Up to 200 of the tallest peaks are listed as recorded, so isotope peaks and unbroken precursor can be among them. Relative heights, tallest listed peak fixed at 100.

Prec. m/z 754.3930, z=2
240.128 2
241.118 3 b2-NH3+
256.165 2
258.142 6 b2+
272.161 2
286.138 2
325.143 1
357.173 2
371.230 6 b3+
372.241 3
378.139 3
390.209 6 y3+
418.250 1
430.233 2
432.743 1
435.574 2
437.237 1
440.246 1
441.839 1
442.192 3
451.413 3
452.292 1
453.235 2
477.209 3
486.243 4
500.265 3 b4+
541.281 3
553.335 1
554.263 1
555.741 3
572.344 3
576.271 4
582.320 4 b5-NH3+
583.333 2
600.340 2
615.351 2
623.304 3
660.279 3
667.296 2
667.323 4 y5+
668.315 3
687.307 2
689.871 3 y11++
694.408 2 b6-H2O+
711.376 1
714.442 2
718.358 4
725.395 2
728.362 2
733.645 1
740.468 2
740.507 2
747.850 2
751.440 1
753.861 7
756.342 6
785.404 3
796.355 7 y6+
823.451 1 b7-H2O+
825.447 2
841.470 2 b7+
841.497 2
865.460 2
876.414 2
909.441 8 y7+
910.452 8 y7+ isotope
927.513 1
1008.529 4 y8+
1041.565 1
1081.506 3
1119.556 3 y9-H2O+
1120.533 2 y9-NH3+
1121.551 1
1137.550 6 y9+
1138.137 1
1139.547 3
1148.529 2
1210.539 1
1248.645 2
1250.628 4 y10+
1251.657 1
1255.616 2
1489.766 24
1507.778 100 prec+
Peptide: EKIEVLENYQSR
Certainty: 99%
Modified residues: none
Chemical formula: C65H106N18O23
Mass error: +2.4 ppm
Source protein: UvrABC system protein C (uvrC, A5FM03)
Organism: Flavobacterium johnsoniae

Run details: Species: Flavobacterium johnsoniae. The study asks what the TamA-like lipoprotein TamL does in the Bacteroidota Flavobacterium johnsoniae, using an IPTG-controlled TamL depletion strain. Cells were grown with IPTG (TamL expressed) or without it (TamL depleted), and outer membrane fractions and outer membrane vesicles were compared by label-free proteomics, with lipidomics and pull-downs as further analyses. Proteolysis: trypsin. The experiment used timsTOF Pro as its mass spectrometer.